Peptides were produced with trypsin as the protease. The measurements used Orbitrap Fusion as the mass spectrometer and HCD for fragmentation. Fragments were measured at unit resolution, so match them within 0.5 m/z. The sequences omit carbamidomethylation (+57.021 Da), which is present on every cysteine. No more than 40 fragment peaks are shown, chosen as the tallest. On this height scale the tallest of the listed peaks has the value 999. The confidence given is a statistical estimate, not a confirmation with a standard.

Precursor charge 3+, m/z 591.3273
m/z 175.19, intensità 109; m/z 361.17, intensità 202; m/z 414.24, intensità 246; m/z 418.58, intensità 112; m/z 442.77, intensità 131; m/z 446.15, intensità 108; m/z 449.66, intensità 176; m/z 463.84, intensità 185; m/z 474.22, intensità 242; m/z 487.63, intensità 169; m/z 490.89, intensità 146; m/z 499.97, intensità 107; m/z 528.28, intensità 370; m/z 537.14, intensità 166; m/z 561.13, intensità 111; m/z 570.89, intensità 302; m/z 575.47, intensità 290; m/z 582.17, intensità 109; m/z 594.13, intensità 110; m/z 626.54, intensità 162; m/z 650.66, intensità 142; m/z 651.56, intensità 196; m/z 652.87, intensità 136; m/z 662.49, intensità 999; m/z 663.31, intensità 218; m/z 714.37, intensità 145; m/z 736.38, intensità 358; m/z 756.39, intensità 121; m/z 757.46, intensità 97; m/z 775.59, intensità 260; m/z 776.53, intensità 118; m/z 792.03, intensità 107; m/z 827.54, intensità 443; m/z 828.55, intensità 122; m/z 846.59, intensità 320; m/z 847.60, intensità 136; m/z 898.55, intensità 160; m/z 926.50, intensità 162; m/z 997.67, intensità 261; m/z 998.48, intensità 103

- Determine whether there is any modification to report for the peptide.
  No reportable modification.

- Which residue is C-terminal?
  Arginine (R)

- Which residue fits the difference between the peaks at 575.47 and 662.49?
  Taking the difference yields 87.02, in agreement with serine (S), residue mass 87.03.

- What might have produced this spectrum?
  LNREGDAAVALSTLSVR, 99%

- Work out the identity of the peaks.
  175.19 is y1, 361.17 is y3, 414.24 is b8²⁺, 463.84 is b9²⁺, 575.47 is y5, 662.49 is y6, 663.31 is y6 M+1, 756.39 is b7, 775.59 is y7, 776.53 is y7 M+1, 827.54 is b8, 828.55 is b8 M+1, 846.59 is y8, 847.60 is y8 M+1, 926.50 is b9, 997.67 is b10, 998.48 is b10 M+1

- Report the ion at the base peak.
  mz=662.49; ion=y6; description=the last 6 residues (STLSVR), charge 1+

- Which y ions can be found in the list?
  y1, y3, y5, y6, y7 and y8.